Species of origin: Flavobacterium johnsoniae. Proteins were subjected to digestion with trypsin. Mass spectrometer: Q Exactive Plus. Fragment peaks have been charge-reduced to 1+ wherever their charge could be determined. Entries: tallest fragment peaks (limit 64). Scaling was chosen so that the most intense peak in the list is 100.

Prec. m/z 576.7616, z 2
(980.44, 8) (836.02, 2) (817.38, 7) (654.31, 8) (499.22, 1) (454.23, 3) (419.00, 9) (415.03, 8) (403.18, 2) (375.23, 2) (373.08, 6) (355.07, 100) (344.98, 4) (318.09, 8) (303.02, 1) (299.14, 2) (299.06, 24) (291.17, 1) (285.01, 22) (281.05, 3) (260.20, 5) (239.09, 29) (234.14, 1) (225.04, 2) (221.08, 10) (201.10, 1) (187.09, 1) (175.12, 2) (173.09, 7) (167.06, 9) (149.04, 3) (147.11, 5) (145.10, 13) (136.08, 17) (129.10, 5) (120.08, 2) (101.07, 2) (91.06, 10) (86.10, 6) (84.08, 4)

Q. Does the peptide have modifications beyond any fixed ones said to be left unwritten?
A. No, none to report.

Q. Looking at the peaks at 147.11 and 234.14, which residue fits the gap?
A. Between the peaks lies a gap of 87.03, matching serine (S), for which the residue mass is 87.03.

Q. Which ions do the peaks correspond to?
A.
84.08  imm(K-17)
129.10  y1-18
136.08  imm(Y)
145.10  a2
147.11  y1
173.09  b2
234.14  y2
291.17  y3
454.23  y4
499.22  b4
654.31  y6
817.38  y7
980.44  y8

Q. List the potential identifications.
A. TAYYAEYGSK (99%)

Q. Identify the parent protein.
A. Pectinesterase (Fjoh_4096, A5FCH1), residues 281 to 290.

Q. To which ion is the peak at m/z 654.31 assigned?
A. m/z 654.31 = y6; the last 6 residues (AEYGSK), charge 1+.

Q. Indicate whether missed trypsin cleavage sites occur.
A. No site was missed.